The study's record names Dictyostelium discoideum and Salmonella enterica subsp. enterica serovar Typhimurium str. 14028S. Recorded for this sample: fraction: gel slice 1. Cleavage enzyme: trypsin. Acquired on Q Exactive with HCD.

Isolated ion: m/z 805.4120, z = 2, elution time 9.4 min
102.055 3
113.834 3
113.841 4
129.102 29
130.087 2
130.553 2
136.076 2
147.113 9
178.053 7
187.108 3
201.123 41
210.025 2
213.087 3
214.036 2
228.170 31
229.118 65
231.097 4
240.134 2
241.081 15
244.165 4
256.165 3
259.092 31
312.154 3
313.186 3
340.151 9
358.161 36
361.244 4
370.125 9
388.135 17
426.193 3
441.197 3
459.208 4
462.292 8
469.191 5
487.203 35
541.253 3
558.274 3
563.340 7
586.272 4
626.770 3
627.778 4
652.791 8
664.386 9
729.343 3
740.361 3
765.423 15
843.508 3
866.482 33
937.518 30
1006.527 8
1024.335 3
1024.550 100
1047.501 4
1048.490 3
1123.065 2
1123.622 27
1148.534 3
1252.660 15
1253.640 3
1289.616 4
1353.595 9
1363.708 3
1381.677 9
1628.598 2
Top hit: VEEEVSATTTTTTIK
Confidence: 99%
Precursor mass error: +0.0 ppm | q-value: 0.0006 | Protein's organism: Dictyostelium discoideum | Measured neutral mass: 1608.809 Da
What each peak is:
  102.055 imm E
  129.102 y1-H2O
  130.087 y1-NH3
  147.113 y1
  187.108 VS internal
  201.123 a2
  229.118 b2
  231.097 EE-CO internal
  241.081 EE-H2O internal
  259.092 EE internal
  340.151 b3-H2O
  358.161 b3
  361.244 y3
  370.125 EEE-H2O internal
  388.135 EEE internal
  459.208 a4
  462.292 y4
  469.191 b4-H2O
  487.203 b4
  558.274 a5
  563.340 y5
  586.272 b5
  664.386 y6
  866.482 y8
  937.518 y9
  1024.550 y10
  1123.622 y11
  1148.534 b11
  1252.660 y12